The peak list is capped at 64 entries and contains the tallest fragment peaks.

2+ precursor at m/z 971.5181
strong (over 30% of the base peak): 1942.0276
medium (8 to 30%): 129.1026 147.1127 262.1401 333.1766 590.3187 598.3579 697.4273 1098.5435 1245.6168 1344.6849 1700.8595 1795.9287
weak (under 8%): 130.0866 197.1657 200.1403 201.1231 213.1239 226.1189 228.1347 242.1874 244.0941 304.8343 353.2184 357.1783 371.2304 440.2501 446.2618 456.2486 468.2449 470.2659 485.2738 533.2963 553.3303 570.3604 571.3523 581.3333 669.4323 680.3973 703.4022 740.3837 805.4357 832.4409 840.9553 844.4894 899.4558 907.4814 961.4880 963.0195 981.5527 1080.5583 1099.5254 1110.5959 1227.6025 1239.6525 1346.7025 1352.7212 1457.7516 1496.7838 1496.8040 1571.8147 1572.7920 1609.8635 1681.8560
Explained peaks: [(129.1026, "y1-18"), (130.0866, "y1-17"), (147.1127, "y1"), (200.1403, "internal-NI-28"), (201.1231, "internal-SL"), (228.1347, "internal-NI"), (242.1874, "b2"), (244.0941, "internal-EN"), (262.1401, "y2"), (333.1766, "y3"), (353.2184, "b3-18"), (357.1783, "internal-LEN"), (371.2304, "b3"), (446.2618, "y4"), (456.2486, "internal-ENIV"), (468.2449, "b4-17"), (470.2659, "internal-LENI"), (485.2738, "b4"), (533.2963, "y5"), (570.3604, "a5"), (581.3333, "b5-17"), (590.3187, "y6"), (598.3579, "b5"), (669.4323, "a6"), (680.3973, "b6-17"), (697.4273, "b6"), (703.4022, "y7"), (740.3837, "b13-17(2+)"), (805.4357, "b14(2+)"), (832.4409, "y8"), (840.9553, "b15(2+)"), (844.4894, "b7"), (907.4814, "y16(2+)"), (961.4880, "y9"), (963.0195, "parent-17(2+)"), (981.5527, "b8"), (1098.5435, "y10"), (1110.5959, "b9"), (1227.6025, "y11-18"), (1239.6525, "b10"), (1245.6168, "y11"), (1344.6849, "y12"), (1352.7212, "b11"), (1457.7516, "y13"), (1496.7838, "b13"), (1571.8147, "y14"), (1609.8635, "b14"), (1700.8595, "y15"), (1795.9287, "b16"), (1942.0276, "parent")]
Match: KLENIVFHEELGSLADK
Reliability: very high
Mods: none
Formula: C87H140N22O28
Monoisotopic mass: 1941.0207 Da
Share of listed intensity explained: 93%
Bond coverage: 16 of 16
Order not fixed by the main ion series: none

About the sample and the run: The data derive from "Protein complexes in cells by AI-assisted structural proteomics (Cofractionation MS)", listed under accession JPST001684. Organism of origin: Bacillus subtilis subsp. subtilis str. 168. The study maps protein–protein interactions in Bacillus subtilis by combining in-cell crosslinking MS, co-fractionation MS and AlphaFold-Multimer structure prediction. In this co-fractionation dataset, lysates of cells crosslinked in vivo with DSSO and of untreated cells (three replicates each) were separated by size exclusion chromatography and fractions analysed by label-free LC-MS/MS to compare co-elution profiles. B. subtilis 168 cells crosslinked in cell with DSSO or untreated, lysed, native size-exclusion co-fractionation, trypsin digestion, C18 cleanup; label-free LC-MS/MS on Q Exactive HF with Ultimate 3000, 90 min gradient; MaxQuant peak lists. Recorded for this sample: strain: 168. Enzyme: trypsin.